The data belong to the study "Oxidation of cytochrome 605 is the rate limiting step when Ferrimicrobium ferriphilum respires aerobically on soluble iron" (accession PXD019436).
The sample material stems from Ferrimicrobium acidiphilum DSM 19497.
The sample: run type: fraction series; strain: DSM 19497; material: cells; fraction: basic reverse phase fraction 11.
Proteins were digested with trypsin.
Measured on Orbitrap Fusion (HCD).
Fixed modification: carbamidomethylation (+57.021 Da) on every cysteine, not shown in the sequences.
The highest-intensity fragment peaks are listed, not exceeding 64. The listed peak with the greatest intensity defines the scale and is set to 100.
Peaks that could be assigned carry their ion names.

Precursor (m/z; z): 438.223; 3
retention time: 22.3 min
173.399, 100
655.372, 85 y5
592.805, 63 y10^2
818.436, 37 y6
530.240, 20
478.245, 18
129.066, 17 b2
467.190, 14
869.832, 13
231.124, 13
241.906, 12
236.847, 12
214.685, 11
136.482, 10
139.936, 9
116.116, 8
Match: GAGATHYPFVHR [90%]
Modifications: none
Molecular formula: C60H85N19O15
Monoisotopic mass: 1311.6473 Da
Intensity explained: 46%
Protein's organism: Ferrimicrobium acidiphilum
Termini: one end was not made by the enzyme